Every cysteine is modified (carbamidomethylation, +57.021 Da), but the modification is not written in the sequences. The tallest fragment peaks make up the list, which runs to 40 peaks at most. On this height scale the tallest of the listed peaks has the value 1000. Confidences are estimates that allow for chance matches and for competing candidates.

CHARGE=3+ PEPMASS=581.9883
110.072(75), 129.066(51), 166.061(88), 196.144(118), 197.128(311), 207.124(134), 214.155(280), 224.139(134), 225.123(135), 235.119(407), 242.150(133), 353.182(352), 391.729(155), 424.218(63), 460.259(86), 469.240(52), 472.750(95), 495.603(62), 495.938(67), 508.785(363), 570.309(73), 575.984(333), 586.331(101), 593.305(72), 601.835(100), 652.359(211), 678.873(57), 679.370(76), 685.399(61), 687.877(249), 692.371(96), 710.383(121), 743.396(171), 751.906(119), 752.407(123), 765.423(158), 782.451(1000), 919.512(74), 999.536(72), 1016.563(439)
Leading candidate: QLQATSVPHPVSRPLN [secure, 99%]
Molecular formula: C76H126N24O23 | Bonds covered: 9 of 15 | Protein match: Aurora kinase A (AURKA, O14965) | Residues: 78-93 | Measured neutral mass: 1742.943 Da
Assignments: H immonium 110.072 | VP internal 197.128 | PH-CO internal 207.124 | a2 214.155 | b2-H2O 224.139 | b2-NH3 225.123 | PH internal 235.119 | b2 242.150 | b3-NH3 353.182 | y7++ 391.729 | b4-NH3 424.218 | y8++ 460.259 | b9-H2O++ 472.750 | y9++ 508.785 | p-H2O+++ 575.984 | y5 586.331 | y11++ 601.835 | y12++ 652.359 | y13-H2O++ 678.873 | y13-NH3++ 679.370 | y6 685.399 | y13++ 687.877 | b13-H2O++ 692.371 | b7-H2O 710.383 | y14-NH3++ 743.396 | y14++ 751.906 | y14++ M+1 752.407 | y7-NH3 765.423 | y7 782.451 | y8 919.512 | y9-NH3 999.536 | y9 1016.563

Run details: Sample origin: Homo sapiens. These are HCD spectra.